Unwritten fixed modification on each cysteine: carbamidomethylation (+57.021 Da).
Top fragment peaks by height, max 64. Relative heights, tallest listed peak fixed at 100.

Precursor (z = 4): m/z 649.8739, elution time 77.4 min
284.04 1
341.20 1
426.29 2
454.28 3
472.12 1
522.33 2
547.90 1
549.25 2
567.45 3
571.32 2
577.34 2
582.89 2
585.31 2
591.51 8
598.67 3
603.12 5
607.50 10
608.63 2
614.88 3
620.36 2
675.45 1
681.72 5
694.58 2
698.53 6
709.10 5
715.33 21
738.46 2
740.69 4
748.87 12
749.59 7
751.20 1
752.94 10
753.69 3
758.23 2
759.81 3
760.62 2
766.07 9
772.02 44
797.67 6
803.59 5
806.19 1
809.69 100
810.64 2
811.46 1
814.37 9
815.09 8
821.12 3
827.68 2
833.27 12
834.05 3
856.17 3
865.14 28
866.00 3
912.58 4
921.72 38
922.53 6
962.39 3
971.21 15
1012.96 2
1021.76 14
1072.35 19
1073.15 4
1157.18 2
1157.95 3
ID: VALGITTVLTMTTISTHLRETLPK - very high
PTMs: none
Theoretical neutral mass: 2595.4670 Da
Matched intensity: 69%
Backbone bonds with an ion: 13 of 23
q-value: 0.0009
Observed mass: 2595.466 Da
Order taken from the database: T13-I14, S15-K24
Peak identities: y22+++ at 809.69, y21+++ at 772.02, y16++ at 921.72, y15++ at 865.14, y19+++ at 715.33, y19++ at 1072.35, y17++ at 971.21, y18++ at 1021.76, y23+++ at 833.27, y13++ at 748.87, y20+++ at 752.94, y14++ at 814.37, y10++ at 591.51, y12++ at 698.53, b5 at 454.28

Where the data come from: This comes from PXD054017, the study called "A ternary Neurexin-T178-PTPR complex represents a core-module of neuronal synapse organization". The study's record names Mus musculus and Rattus norvegicus. The sample: material: brain membrane fraction; treatment: affinity purification with anti-GBRA1; method: Orbitrap Elite, CID top10. Proteolytic enzyme: trypsin. Fragment m/z values are accurate only to about 0.5.